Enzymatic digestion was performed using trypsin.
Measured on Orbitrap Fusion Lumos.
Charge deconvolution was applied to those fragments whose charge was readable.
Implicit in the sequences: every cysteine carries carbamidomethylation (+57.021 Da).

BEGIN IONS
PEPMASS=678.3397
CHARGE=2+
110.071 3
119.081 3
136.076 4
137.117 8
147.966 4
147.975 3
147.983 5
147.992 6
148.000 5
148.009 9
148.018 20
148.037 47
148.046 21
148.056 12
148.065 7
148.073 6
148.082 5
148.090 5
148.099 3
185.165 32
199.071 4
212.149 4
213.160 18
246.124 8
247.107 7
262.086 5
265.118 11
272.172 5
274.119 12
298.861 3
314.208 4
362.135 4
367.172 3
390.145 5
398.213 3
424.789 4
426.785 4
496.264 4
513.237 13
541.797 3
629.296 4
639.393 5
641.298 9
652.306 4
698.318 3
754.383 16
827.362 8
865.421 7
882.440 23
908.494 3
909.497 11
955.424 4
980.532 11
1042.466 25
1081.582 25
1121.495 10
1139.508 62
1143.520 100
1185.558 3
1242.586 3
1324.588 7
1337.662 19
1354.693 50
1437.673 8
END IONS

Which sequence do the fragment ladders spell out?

A precursor at m/z 678.3397 with charge 2+ means a neutral mass of 1354.665 Da.

y series (read from the C-terminus; start 19.018, water plus a proton):
y ion 212.149: +193.131 = a gap (residues unknown)
y ion 398.213: +186.064 = a gap consistent with W, or A + D, or E + G
y ion 513.237: +115.024 = D
y ion 641.298: +128.061 = Q
y ion 754.383: +113.085 = L/I
y ion 882.440: +128.057 = Q
y ion 1042.466: +160.026 = C(+57.02)
y ion 1143.520: +101.054 = T
y ion 1242.586: +99.066 = V
Last y ion to whole peptide (MH+): 113.09 = L/I

The b ions, taken from the N-terminus, build up from a proton (1.007):
b2 213.160: +212.153 = a gap consistent with L/I + V
b3 314.208: +101.048 = T

Sequence with mass gaps: LVTCQLQD<186.064><193.131>. L = Leu or Ile.

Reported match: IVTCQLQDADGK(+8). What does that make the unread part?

AD accounts for the 186.064 gap (calc. 186.064).
GK(+8) accounts for the 193.131 gap (calc. 193.131).
The peptide's calculated mass is 1354.664 Da.

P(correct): 0.99
Explained peaks:
* 212.149 = y2 +GK(+8)
* 398.213 = y4 +AD
* 513.237 = y5 +D
* 641.298 = y6 +Q
* 754.383 = y7 +L
* 882.440 = y8 +Q
* 1042.466 = y9 +C
* 1143.520 = y10 +T
* 1242.586 = y11 +V
* 213.160 = b2 +IV
* 314.208 = b3 +T
* 137.117 = y1-18
* 865.421 = y8-17
* 185.165 = a2
* 390.145 = internal TCQ